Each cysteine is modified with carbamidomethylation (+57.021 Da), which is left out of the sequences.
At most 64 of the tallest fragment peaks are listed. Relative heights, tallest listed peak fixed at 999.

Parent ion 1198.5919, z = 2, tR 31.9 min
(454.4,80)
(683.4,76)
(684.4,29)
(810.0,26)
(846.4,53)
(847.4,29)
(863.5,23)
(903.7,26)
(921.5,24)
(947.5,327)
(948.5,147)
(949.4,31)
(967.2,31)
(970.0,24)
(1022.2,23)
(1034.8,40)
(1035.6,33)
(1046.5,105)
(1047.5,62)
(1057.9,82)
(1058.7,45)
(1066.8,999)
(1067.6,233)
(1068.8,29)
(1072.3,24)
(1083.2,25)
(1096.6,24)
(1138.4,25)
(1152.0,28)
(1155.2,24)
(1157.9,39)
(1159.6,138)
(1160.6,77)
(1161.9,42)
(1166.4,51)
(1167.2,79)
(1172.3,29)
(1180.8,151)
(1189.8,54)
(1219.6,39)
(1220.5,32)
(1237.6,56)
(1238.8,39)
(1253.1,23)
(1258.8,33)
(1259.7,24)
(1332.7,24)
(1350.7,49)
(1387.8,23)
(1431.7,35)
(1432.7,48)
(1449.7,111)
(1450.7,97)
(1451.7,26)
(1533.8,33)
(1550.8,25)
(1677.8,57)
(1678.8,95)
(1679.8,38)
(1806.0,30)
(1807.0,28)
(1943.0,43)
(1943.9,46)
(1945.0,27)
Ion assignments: y4 = 454.4; y7 +GGD = 683.4; y9 +TY = 947.5; y10 +V = 1046.5; y11 +L = 1159.6; y12 +V = 1258.8; y16 = 1677.8; y17 +Q = 1806.0; y20++ +PTQ = 1066.8; b8 = 863.5; b10 +M(ox)Q = 1138.4; b11 +V = 1237.6; b12 +L = 1350.7; b13 +V = 1449.7; b14 +T = 1550.8; b18 = 1943.0; b11-H2O = 1219.6; b12-H2O = 1332.7; b13-H2O = 1431.7; b13-NH3 = 1432.7; y20-H2O++ or y20-NH3++ = 1057.9; y7 iso1 = 684.4; y9 iso1 = 948.5; y10 iso1 = 1047.5; y11 iso1 = 1160.6; y12 iso1 = 1259.7; b13 iso1 = 1450.7; y17 iso1 = 1807.0; b18 iso1 = 1943.9
Putative peptide: YTPTQQGSM(ox)QVLVTYGGDPIPK, confident, 99%
PTMs: oxidation on M9; Formula: C106H166N26O35S; Error: -1.5 ppm; Share of listed intensity explained: 65%; Source protein: Filamin B (FLNB, A0A5F5PVA4); Neutral mass: 2395.169 Da

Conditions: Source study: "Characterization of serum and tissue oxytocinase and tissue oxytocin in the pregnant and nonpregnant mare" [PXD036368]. Species of origin: Equus caballus. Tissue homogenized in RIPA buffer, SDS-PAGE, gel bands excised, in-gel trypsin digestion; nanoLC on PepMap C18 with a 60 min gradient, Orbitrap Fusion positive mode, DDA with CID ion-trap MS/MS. Protease for the digest: trypsin. Instrument | Orbitrap Fusion. Low-resolution MS/MS; allow 0.5 m/z on fragment masses.